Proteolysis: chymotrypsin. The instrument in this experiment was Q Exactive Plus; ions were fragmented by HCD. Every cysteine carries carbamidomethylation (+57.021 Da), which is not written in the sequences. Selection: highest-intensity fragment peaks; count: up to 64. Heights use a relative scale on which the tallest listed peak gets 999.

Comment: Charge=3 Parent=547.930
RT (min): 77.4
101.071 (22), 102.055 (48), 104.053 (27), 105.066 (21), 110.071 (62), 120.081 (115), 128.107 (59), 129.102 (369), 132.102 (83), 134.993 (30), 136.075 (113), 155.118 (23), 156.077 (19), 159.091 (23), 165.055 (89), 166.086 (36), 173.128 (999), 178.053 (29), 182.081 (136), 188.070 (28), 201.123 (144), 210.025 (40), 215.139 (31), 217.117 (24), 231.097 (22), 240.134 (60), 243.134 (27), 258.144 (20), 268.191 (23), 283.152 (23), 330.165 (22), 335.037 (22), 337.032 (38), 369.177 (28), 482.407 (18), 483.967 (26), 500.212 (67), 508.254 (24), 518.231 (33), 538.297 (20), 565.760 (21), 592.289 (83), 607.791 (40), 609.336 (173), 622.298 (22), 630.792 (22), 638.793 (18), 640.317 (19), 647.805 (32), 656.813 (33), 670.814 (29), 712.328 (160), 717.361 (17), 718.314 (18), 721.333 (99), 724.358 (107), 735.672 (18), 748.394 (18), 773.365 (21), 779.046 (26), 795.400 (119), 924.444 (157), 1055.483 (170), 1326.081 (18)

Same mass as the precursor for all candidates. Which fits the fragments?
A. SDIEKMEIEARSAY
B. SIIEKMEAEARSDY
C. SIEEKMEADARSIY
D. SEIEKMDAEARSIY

C

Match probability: 99%
Fragment ions:
182.081  y1
538.297  y4
609.336  y5
724.358  y6
795.400  y7
924.444  y8
1055.483  y9
592.289  y10^2
656.813  y11^2
721.333  y12^2
201.123  b2
330.165  b3
630.792  b11^2
647.805  y11-18^2
712.328  y12-18^2
173.128  a2
215.139  int IE-28
240.134  int EK-18
243.134  int IE
258.144  int EK
518.231  int EEKM
102.055  imm E
104.053  imm M
136.075  imm Y